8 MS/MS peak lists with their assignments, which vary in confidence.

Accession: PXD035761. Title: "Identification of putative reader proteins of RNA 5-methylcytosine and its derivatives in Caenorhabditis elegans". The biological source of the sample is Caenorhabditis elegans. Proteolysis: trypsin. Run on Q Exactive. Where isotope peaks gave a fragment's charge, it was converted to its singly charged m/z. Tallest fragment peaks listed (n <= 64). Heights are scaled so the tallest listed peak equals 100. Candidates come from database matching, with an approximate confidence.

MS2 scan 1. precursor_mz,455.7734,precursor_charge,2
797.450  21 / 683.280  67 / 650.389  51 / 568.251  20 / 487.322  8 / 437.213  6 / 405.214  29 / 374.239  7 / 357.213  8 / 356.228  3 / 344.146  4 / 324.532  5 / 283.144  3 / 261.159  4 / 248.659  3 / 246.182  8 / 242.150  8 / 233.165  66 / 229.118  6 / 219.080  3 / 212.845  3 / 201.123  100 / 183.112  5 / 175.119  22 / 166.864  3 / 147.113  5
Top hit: LFYLQVK
Certainty: secure, 98%
Matched intensity: 45%
Bonds covered: 6 of 6
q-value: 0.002
Measured neutral mass: 909.532 Da
Order not shown by the fragments: none
Explained peaks:
797.450  21 "y(6)" / 683.280  67 "n/a" / 650.389  51 "y(5)" / 568.251  20 "n/a" / 487.322  8 "y(4)" / 437.213  6 "n/a" / 405.214  29 "internal-YLQ" / 374.239  7 "y(3)" / 357.213  8 "y(3)-NH3" / 356.228  3 "y(3)-H2O" / 344.146  4 "n/a" / 324.532  5 "n/a" / 283.144  3 "n/a" / 261.159  4 "b(2)" / 248.659  3 "n/a" / 246.182  8 "y(2)" / 242.150  8 "n/a" / 233.165  66 "a(2)" / 229.118  6 "n/a" / 219.080  3 "n/a" / 212.845  3 "n/a" / 201.123  100 "n/a" / 183.112  5 "n/a" / 175.119  22 "n/a" / 166.864  3 "n/a" / 147.113  5 "y(1)"

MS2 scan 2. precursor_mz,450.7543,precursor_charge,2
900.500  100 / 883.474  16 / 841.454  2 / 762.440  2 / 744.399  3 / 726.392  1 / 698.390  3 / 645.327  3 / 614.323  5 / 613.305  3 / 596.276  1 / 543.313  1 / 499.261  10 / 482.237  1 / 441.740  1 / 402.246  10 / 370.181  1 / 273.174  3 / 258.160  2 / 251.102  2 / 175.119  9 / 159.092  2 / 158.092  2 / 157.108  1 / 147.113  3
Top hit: RVQDNIR
Certainty: probable, 90%
Matched intensity: 78%
Bonds covered: 5 of 6
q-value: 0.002
Measured neutral mass: 899.494 Da
Order not shown by the fragments: Q3-D4
Explained peaks:
900.500  100 "p" / 883.474  16 "n/a" / 841.454  2 "n/a" / 762.440  2 "n/a" / 744.399  3 "y(6)" / 726.392  1 "b(6)" / 698.390  3 "a(6)" / 645.327  3 "y(5)" / 614.323  5 "n/a" / 613.305  3 "b(5)" / 596.276  1 "b(5)-NH3" / 543.313  1 "n/a" / 499.261  10 "b(4)" / 482.237  1 "b(4)-NH3" / 441.740  1 "n/a" / 402.246  10 "y(3)" / 370.181  1 "n/a" / 273.174  3 "n/a" / 258.160  2 "n/a" / 251.102  2 "n/a" / 175.119  9 "y(1)" / 159.092  2 "n/a" / 158.092  2 "y(1)-NH3" / 157.108  1 "y(1)-H2O" / 147.113  3 "n/a"

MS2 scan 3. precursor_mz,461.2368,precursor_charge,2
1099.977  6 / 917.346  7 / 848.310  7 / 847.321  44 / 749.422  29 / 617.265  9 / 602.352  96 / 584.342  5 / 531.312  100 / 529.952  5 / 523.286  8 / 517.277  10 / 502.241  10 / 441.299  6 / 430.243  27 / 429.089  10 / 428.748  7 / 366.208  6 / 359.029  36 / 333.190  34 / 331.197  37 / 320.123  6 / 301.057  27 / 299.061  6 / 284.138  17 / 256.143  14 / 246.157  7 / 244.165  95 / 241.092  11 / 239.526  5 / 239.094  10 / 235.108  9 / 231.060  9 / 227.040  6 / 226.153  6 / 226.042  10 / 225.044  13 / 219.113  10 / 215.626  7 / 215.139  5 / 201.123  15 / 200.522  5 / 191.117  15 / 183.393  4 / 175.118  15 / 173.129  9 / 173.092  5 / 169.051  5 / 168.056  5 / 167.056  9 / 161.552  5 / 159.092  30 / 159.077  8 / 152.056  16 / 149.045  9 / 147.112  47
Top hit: GDFASLSPK
Certainty: probable, 95%
Matched intensity: 50%
Bonds covered: 6 of 8
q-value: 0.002
Measured neutral mass: 920.459 Da
Order not shown by the fragments: G1-D2, S5-L6
Explained peaks:
1099.977  6 "n/a" / 917.346  7 "n/a" / 848.310  7 "n/a" / 847.321  44 "n/a" / 749.422  29 "y(7)" / 617.265  9 "n/a" / 602.352  96 "y(6)" / 584.342  5 "y(6)-H2O" / 531.312  100 "y(5)" / 529.952  5 "n/a" / 523.286  8 "n/a" / 517.277  10 "n/a" / 502.241  10 "n/a" / 441.299  6 "n/a" / 430.243  27 "n/a" / 429.089  10 "n/a" / 428.748  7 "n/a" / 366.208  6 "y(7)-H2O++" / 359.029  36 "n/a" / 333.190  34 "n/a" / 331.197  37 "y(3)" / 320.123  6 "b(3)" / 301.057  27 "n/a" / 299.061  6 "n/a" / 284.138  17 "n/a" / 256.143  14 "n/a" / 246.157  7 "n/a" / 244.165  95 "y(2)" / 241.092  11 "n/a" / 239.526  5 "n/a" / 239.094  10 "n/a" / 235.108  9 "n/a" / 231.060  9 "n/a" / 227.040  6 "n/a" / 226.153  6 "y(2)-H2O" / 226.042  10 "n/a" / 225.044  13 "n/a" / 219.113  10 "internal-FA" / 215.626  7 "n/a" / 215.139  5 "n/a" / 201.123  15 "internal-SL" / 200.522  5 "n/a" / 191.117  15 "internal-FA-CO" / 183.393  4 "n/a" / 175.118  15 "n/a" / 173.129  9 "internal-SL-CO" / 173.092  5 "n/a" / 169.051  5 "n/a" / 168.056  5 "n/a" / 167.056  9 "n/a" / 161.552  5 "n/a" / 159.092  30 "n/a" / 159.077  8 "internal-AS" / 152.056  16 "n/a" / 149.045  9 "n/a" / 147.112  47 "y(1)"

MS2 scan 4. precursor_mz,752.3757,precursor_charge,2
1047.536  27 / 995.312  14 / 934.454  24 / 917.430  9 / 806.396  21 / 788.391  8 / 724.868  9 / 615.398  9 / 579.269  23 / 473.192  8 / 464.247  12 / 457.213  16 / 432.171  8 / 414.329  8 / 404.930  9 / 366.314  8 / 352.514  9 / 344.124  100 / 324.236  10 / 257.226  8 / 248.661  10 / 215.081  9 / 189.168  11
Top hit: QVNDSPETTWKAK
Certainty: uncertain, 60%
Measured neutral mass: 1502.737 Da
Explained peaks:
1047.536  27 "y(9)" / 995.312  14 "n/a" / 934.454  24 "n/a" / 917.430  9 "n/a" / 806.396  21 "n/a" / 788.391  8 "n/a" / 724.868  9 "n/a" / 615.398  9 "n/a" / 579.269  23 "n/a" / 473.192  8 "n/a" / 464.247  12 "n/a" / 457.213  16 "b(4)" / 432.171  8 "n/a" / 414.329  8 "n/a" / 404.930  9 "n/a" / 366.314  8 "n/a" / 352.514  9 "n/a" / 344.124  100 "n/a" / 324.236  10 "n/a" / 257.226  8 "n/a" / 248.661  10 "n/a" / 215.081  9 "n/a" / 189.168  11 "n/a"

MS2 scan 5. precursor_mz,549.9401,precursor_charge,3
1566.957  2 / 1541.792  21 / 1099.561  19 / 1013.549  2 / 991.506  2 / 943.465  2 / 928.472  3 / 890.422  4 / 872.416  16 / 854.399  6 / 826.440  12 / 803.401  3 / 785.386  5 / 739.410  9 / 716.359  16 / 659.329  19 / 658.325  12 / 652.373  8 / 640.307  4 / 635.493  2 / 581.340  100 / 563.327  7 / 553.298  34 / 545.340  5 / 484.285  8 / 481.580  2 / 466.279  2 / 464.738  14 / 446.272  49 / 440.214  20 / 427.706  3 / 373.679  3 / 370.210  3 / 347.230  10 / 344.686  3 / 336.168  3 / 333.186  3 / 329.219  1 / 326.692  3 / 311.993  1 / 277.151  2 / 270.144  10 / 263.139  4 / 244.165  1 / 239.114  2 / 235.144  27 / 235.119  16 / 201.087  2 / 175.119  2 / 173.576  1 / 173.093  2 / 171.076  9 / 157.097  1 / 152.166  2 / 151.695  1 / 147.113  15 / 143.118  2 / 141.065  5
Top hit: unidentified
Measured neutral mass: 1646.798 Da

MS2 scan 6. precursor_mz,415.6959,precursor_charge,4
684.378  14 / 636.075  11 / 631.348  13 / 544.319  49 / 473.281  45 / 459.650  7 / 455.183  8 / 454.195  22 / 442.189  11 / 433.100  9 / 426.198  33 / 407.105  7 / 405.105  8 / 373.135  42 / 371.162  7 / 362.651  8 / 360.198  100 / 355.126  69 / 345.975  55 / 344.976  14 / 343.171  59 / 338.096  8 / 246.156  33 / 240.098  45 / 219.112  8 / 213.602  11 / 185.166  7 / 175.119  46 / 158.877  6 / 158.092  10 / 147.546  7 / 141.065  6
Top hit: no reliable match
Measured neutral mass: 1658.754 Da

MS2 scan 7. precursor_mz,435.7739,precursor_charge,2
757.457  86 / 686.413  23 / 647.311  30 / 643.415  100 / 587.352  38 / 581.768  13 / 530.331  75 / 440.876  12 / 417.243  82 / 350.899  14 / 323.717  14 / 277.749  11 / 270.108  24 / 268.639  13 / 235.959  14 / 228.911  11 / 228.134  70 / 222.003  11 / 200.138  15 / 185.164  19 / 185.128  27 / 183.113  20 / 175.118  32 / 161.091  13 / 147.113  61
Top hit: LNLILER
Certainty: probable, 90%
Matched intensity: 55%
Bonds covered: 5 of 6
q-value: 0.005
Measured neutral mass: 869.533 Da
Order not shown by the fragments: L5-E6
Explained peaks:
757.457  86 "y(6)" / 686.413  23 "n/a" / 647.311  30 "n/a" / 643.415  100 "y(5)" / 587.352  38 "n/a" / 581.768  13 "n/a" / 530.331  75 "y(4)" / 440.876  12 "n/a" / 417.243  82 "y(3)" / 350.899  14 "n/a" / 323.717  14 "n/a" / 277.749  11 "n/a" / 270.108  24 "n/a" / 268.639  13 "n/a" / 235.959  14 "n/a" / 228.911  11 "n/a" / 228.134  70 "b(2)" / 222.003  11 "n/a" / 200.138  15 "a(2)" / 185.164  19 "n/a" / 185.128  27 "n/a" / 183.113  20 "n/a" / 175.118  32 "y(1)" / 161.091  13 "n/a" / 147.113  61 "n/a"

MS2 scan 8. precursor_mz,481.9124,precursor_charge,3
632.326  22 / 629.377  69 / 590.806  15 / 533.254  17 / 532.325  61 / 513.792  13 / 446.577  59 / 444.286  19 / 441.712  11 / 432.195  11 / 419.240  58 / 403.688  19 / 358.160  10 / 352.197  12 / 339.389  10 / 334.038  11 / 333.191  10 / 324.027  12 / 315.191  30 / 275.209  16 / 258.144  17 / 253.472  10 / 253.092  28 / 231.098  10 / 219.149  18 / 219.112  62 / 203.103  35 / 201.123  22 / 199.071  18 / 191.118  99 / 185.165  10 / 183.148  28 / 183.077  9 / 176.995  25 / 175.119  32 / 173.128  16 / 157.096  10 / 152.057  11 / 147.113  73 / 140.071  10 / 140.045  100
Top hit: TIHDSSSSPIFPR
Certainty: probable, 85%
Matched intensity: 23%
Bonds covered: 5 of 12
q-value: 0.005
Measured neutral mass: 1442.715 Da
Order not shown by the fragments: T1-H3, D4-S8, F11-P12
Explained peaks:
632.326  22 "n/a" / 629.377  69 "y(5)" / 590.806  15 "n/a" / 533.254  17 "n/a" / 532.325  61 "y(4)" / 513.792  13 "n/a" / 446.577  59 "n/a" / 444.286  19 "n/a" / 441.712  11 "n/a" / 432.195  11 "n/a" / 419.240  58 "y(3)" / 403.688  19 "n/a" / 358.160  10 "n/a" / 352.197  12 "b(3)" / 339.389  10 "n/a" / 334.038  11 "n/a" / 333.191  10 "n/a" / 324.027  12 "n/a" / 315.191  30 "y(5)++" / 275.209  16 "n/a" / 258.144  17 "n/a" / 253.472  10 "n/a" / 253.092  28 "n/a" / 231.098  10 "n/a" / 219.149  18 "n/a" / 219.112  62 "n/a" / 203.103  35 "n/a" / 201.123  22 "n/a" / 199.071  18 "n/a" / 191.118  99 "n/a" / 185.165  10 "n/a" / 183.148  28 "n/a" / 183.077  9 "n/a" / 176.995  25 "n/a" / 175.119  32 "y(1)" / 173.128  16 "n/a" / 157.096  10 "n/a" / 152.057  11 "n/a" / 147.113  73 "n/a" / 140.071  10 "n/a" / 140.045  100 "n/a"